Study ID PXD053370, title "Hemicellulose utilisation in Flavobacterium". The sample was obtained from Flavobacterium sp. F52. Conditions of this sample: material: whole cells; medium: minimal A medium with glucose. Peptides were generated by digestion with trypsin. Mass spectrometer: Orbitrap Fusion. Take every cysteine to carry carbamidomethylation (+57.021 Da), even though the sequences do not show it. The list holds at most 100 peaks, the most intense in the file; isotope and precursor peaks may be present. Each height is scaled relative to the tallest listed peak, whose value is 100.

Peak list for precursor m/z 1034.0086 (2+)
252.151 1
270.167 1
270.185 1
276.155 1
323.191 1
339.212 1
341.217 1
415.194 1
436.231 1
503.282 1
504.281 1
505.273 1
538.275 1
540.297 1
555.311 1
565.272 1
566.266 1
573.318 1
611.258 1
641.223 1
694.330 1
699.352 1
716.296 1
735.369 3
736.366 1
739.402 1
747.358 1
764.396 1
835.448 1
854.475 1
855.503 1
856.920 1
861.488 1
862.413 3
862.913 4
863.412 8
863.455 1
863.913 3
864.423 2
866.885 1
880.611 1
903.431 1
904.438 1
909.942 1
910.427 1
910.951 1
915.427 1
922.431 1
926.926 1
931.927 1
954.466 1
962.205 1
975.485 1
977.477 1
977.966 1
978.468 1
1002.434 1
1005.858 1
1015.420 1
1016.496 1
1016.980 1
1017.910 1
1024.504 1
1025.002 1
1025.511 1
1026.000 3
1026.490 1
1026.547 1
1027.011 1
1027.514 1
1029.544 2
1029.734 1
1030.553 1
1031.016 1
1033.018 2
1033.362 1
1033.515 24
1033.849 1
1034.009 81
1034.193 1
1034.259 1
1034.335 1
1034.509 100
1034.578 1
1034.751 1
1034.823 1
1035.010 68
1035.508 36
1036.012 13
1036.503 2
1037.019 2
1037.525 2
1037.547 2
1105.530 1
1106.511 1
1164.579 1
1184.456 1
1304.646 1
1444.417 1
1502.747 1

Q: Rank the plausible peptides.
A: LHANEGIVQMAGVEDNLEK
Match probability: 99%

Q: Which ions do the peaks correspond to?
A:
276.155	y2 +EK
503.282	y4 +NL
747.358	y6 +ED
903.431	y8 +GV
1105.530	y10 +MA
1502.747	y14
977.477	y18^2
436.231	b4
565.272	b5 +E
735.369	b7 +GI
1164.579	b11
538.275	b10-H2O^2
1025.511	parent-NH3^2
1034.009	parent^2
504.281	y4 isotope
736.366	b7 isotope

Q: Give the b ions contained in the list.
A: b4, b5, b7 and b11.

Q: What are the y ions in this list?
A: y2, y4, y6, y8, y10, y14 and y18.

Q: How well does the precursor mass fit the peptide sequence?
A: Compared with the calculated m/z (1034.0124), the error amounts to -3.7 ppm.